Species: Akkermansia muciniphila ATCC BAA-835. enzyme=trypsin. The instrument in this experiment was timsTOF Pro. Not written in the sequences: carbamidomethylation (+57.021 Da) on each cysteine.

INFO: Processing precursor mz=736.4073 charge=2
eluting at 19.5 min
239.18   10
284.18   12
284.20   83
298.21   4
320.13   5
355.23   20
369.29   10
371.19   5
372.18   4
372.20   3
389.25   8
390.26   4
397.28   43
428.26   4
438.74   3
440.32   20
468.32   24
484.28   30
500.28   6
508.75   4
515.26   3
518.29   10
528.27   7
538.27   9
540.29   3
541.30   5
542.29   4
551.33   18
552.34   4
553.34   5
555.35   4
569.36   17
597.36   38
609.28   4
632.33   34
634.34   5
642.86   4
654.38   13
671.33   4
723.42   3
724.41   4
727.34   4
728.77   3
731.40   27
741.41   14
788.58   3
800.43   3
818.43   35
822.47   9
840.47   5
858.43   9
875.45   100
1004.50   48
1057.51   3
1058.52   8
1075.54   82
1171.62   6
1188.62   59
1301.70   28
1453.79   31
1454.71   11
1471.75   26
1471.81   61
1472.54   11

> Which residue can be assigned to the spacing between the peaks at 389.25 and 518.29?
The spacing of 129.04 matches glutamate (E), whose residue mass is 129.04.

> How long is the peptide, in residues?
Residue count: 14.

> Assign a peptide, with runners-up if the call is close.
GLLIAEGSVNELTR (0.99)

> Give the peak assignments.
m/z 284.20: b3
m/z 298.21: int LIA
m/z 389.25: y3
m/z 397.28: b4
m/z 440.32: a5
m/z 468.32: b5
m/z 500.28: y4-H2O
m/z 518.29: y4
m/z 538.27: y10(2+)
m/z 569.36: a6
m/z 597.36: b6
m/z 632.33: y5
m/z 654.38: b7
m/z 731.40: y6
m/z 741.41: b8
m/z 818.43: y7
m/z 822.47: b9-H2O
m/z 840.47: b9
m/z 858.43: y8-NH3
m/z 875.45: y8
m/z 1004.50: y9
m/z 1075.54: y10
m/z 1188.62: y11
m/z 1301.70: y12
m/z 1471.81: precursor

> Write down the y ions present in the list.
y3, y4, y5, y6, y7, y8, y9, y10, y11 and y12.